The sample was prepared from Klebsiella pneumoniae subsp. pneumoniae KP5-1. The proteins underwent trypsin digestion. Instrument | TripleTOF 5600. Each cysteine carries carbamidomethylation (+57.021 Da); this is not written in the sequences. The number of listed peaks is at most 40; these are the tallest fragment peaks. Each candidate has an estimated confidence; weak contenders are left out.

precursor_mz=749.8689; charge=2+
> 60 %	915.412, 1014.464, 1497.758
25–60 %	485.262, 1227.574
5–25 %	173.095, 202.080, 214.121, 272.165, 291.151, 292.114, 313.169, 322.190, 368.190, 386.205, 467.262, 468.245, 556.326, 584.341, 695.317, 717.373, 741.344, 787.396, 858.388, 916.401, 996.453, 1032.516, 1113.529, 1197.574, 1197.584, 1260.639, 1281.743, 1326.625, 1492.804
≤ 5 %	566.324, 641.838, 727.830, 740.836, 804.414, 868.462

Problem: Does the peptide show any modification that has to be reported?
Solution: No, none to report.

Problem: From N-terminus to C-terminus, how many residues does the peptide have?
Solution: 15 residues in total.

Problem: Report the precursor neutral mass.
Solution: First m/z − 1.00728, then × 2: 1497.723 Da.

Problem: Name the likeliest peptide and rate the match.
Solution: {"TAVNVVGYTDSTGSK": 0.99}

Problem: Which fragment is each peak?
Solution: 1014.464 [y10], 915.412 [y9], 1227.574 [y12], 485.262 [b5], 1113.529 [y11], 584.341 [b6], 858.388 [y8], 695.317 [y7], 468.245 [b5-17], 916.401 [y9 isotope], 173.095 [b2], 272.165 [b3], 368.190 [b4-18], 214.121 [int. VN], 741.344 [prec-17^2], 467.262 [b5-18], 386.205 [b4], 787.396 [b8-17], 1326.625 [y13], 996.453 [y10-18], 566.324 [b6-18], 804.414 [b8]

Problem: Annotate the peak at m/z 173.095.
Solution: The peak at m/z 173.095 is the ion b2, which here means the first 2 residues (TA), charge 1+.

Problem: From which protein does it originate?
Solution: Outer membrane protein A (yiaD, A0A2X3D6F2), residues 144 to 158; number of other genes with the same peptide: 4.

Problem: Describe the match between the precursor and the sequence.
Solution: Theoretical m/z 749.8728; mass error -5.2 ppm.

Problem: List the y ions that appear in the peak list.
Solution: y7, y8, y9, y10, y11, y12 and y13.